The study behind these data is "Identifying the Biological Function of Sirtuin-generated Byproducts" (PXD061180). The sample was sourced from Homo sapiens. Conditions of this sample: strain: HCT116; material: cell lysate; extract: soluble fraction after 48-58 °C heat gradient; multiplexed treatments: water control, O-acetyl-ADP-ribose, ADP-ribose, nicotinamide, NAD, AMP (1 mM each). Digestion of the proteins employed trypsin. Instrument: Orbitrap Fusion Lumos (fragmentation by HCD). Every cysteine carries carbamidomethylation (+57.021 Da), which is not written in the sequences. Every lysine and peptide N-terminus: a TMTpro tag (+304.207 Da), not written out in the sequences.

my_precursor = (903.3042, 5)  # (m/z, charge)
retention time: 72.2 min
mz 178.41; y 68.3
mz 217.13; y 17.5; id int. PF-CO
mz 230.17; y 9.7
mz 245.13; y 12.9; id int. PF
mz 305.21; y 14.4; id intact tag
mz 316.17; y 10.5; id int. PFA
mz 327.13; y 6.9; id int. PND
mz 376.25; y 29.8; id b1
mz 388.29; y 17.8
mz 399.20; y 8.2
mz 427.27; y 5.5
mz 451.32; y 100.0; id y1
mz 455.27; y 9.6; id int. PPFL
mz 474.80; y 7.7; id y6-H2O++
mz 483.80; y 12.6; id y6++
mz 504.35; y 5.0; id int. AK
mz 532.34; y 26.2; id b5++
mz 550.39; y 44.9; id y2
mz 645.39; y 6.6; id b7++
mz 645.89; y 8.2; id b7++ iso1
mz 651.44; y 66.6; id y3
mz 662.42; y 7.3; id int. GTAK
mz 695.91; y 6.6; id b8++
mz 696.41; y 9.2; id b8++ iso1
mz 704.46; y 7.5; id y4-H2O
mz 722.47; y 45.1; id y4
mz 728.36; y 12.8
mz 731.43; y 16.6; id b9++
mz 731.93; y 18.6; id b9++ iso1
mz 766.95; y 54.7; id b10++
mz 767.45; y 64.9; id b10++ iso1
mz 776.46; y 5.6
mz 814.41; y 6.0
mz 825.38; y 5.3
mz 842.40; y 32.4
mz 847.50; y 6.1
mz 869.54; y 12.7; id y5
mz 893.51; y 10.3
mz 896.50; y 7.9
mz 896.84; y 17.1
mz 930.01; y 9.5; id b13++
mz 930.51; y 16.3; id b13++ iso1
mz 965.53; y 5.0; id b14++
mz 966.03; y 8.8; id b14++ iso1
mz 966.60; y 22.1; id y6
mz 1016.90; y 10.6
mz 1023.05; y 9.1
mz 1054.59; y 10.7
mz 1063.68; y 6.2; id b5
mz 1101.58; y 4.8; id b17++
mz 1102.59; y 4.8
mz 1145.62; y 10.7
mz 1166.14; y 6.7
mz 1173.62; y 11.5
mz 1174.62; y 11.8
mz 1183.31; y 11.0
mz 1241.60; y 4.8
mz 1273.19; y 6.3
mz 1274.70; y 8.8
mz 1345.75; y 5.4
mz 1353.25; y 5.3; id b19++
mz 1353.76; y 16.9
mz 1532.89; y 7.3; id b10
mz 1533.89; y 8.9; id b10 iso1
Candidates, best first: {"APASKPETAAPNDANGTAKPPFLSGENPFATVK": "high, 99%"}
Modifications: only the fixed ones | Molecular formula: C178[13C]28H327N43[15N]8O60 | Monoisotopic mass: 4511.4807 Da | Precursor mass error: +0.9 ppm | Matched intensity: 68% | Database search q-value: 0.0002 | Taxon: Homo sapiens | Neutral mass: 4511.485 Da